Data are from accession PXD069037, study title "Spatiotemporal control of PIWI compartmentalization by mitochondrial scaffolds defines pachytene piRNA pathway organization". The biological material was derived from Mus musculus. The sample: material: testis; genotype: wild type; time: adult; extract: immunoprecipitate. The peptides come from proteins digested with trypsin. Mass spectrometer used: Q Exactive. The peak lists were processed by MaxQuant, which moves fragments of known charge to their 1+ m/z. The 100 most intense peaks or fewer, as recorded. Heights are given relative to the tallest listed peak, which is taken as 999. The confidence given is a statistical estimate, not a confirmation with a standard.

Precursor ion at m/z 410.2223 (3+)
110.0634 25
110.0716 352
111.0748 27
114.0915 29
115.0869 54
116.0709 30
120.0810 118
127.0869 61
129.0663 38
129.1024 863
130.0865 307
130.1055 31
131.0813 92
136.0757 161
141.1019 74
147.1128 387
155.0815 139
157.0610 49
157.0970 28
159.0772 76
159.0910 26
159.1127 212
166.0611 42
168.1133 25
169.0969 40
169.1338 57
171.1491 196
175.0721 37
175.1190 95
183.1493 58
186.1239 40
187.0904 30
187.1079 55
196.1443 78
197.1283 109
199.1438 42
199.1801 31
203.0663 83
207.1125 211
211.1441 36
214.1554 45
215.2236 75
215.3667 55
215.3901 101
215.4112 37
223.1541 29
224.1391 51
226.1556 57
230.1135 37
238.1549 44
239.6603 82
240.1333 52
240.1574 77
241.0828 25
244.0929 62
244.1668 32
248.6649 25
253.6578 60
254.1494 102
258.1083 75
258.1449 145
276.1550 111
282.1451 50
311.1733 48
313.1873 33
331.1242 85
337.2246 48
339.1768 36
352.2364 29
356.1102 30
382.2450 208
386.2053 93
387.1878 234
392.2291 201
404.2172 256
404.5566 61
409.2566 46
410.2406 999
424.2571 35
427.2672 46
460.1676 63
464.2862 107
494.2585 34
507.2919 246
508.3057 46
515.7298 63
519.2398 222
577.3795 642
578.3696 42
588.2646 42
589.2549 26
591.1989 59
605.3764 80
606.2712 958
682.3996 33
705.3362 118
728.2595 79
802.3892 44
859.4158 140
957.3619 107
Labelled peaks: y1 147.1128, y2 276.1550, y3 404.2172, y4 519.2398, y5 606.2712, y6 705.3362, y7 802.3892, y8 859.4158, y9^2 494.2585, b4 427.2672, y1-H2O 129.1024, y1-NH3 130.0865, y2-H2O 258.1449, y3-H2O 386.2053, y3-NH3 387.1878, y5-H2O 588.2646, b2-H2O 224.1391, b3-H2O 352.2364, b5-NH3 507.2919, b5-H2O^2 253.6578, b5-NH3^2 254.1494, b6-H2O 605.3764, a2 214.1554, internal SDQ 331.1242, internal KGPV 382.2450, internal SDQE 460.1676, y1-H2O M+1 130.1055
Interpretation: QLKGPVSDQEK, 0.99
Chemical formula: C52H89N15O19 | Precursor mass error: -0.7 ppm | Explained intensity: 43% | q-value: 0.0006 | Neutral mass: 1227.645 Da | Stretches of unproven order: Q1-L2